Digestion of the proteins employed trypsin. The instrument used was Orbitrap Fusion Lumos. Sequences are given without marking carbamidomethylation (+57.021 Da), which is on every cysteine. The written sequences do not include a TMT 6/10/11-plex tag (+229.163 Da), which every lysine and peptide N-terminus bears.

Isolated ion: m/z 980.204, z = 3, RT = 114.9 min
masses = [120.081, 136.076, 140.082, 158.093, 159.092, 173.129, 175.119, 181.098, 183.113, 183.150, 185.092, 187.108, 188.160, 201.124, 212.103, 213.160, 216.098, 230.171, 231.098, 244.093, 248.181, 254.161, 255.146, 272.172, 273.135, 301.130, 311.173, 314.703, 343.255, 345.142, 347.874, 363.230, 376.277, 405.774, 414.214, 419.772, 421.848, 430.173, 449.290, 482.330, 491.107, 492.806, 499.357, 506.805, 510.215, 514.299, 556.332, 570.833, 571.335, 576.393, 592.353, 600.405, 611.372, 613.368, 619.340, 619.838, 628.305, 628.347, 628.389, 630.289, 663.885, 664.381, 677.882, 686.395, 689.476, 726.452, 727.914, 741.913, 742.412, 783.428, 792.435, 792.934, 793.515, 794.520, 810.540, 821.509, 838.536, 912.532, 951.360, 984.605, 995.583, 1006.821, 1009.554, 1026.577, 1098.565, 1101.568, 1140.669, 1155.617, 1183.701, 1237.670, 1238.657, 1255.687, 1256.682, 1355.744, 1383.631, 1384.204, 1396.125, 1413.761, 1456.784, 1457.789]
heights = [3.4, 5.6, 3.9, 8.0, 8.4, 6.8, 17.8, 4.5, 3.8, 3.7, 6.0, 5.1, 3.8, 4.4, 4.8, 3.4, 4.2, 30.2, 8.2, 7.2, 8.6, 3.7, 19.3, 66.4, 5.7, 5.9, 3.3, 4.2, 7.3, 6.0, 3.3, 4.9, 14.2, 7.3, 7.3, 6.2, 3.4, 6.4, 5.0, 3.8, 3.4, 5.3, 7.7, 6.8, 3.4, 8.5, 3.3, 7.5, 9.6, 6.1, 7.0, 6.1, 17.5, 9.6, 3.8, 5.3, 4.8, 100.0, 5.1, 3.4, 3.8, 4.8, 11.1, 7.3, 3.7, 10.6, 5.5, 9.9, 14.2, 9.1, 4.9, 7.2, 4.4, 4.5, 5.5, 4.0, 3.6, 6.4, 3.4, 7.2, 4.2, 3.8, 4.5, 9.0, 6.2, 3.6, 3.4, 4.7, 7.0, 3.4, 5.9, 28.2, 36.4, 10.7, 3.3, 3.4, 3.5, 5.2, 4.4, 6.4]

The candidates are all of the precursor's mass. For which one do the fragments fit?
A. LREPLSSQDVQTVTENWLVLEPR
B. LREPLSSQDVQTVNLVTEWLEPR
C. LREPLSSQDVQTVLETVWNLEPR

(A)

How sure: near certain
Explained peaks:
628.347	b9^2
272.172	y2
1256.682	b9 13C
230.171	tag ion
1255.687	b9
255.146	y2-NH3
175.119	y1
611.372	b3-NH3
742.412	b11^2 13C
677.882	b10^2
1355.744	y11
726.452	y6
741.913	b11^2
571.335	b8^2 13C
613.368	y5
783.428	b12-H2O^2
1026.577	y8
514.299	y4
159.092	W immonium
231.098	int(TE)
158.093	y1-NH3
499.357	b2
570.833	b8^2
343.255	b1
414.214	int(NWL)
244.093	int(QD)
792.934	b12^2 13C
173.129	int(LS-CO)
506.805	b7^2
430.173	int(ENW)
1457.789	y12 13C
912.532	y7
419.772	b5^2
1098.565	b17-NH3^2
600.405	a3
345.142	int(TEN)
301.130	int(NW)
1238.657	b9-NH3
273.135	int(NW-CO)
810.540	a5
619.838	b9-NH3^2
792.435	b12^2
363.230	b4^2
1155.617	y9
1009.554	y8-NH3
1456.784	y12
201.124	int(LS)
314.703	b3^2
995.583	b7-NH3
216.098	int(SQ)
821.509	b5-NH3
482.330	b2-NH3
619.340	b9-H2O^2
183.113	int(LS-H2O)
254.161	y2-H2O
838.536	b5
1140.669	b8
213.160	int(LV)
1237.670	b9-H2O